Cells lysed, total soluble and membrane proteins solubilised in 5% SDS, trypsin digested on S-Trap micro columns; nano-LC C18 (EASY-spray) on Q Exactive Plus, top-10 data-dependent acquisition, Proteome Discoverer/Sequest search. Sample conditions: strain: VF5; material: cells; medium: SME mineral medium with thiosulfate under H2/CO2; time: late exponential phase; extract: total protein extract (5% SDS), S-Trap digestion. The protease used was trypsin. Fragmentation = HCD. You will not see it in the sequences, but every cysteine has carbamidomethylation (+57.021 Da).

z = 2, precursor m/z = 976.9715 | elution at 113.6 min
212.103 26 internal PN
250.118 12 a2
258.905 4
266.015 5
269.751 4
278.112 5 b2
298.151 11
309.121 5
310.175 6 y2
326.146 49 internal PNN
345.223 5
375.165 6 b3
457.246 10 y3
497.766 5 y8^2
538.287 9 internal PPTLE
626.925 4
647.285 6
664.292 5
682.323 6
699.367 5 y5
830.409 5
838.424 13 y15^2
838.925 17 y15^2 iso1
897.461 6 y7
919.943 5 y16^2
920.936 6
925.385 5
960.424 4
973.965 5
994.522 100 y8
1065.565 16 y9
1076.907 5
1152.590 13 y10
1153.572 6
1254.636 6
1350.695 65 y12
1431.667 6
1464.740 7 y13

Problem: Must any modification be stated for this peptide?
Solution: None.

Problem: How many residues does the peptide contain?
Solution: A total of 17 residues.

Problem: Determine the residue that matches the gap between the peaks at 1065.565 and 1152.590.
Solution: Delta = 87.025; match: serine (S) (residue mass 87.032).

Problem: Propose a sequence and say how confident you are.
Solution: NYPNNPTSAPPTLEFYK - 0.99

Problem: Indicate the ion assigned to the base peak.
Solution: The peak at m/z 994.522 is assigned to y8, which represents the last 8 residues (PPTLEFYK), charge 1+.